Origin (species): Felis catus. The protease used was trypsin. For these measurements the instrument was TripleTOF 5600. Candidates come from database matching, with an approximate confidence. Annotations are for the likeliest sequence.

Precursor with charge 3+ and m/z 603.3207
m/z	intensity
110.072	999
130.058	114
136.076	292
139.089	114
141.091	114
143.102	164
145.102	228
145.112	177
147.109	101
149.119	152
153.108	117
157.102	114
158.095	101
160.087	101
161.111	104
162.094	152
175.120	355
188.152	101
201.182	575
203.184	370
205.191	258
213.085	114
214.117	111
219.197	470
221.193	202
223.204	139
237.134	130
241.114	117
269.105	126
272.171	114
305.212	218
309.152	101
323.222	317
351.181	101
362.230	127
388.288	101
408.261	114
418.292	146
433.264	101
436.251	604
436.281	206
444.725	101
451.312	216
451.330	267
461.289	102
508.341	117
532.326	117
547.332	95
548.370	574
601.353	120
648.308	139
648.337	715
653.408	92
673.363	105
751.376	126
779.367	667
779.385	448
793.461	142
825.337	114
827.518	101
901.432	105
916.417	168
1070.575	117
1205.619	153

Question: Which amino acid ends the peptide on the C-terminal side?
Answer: Lysine, written K.

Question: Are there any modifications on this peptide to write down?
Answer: Yes: an iTRAQ 8-plex tag on the N-terminus and an iTRAQ 8-plex tag on K10.

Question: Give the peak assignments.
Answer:
- 451.312: y1 +K[+304.2054]
- 548.370: y2 +P
- 793.461: y4 +NM
- 436.251: b1 +[+304.2054]-M
- 648.337: b3 +PD
- 779.367: b4 +M
- 916.417: b5 +H
- 408.261: a1
- 751.376: a4
- 110.072: immonium H
- 305.212: intact tag

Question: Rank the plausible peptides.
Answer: [+304.2054]-MPDMHVNMPK[+304.2054] - 99%

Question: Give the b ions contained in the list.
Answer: b1, b3, b4 and b5.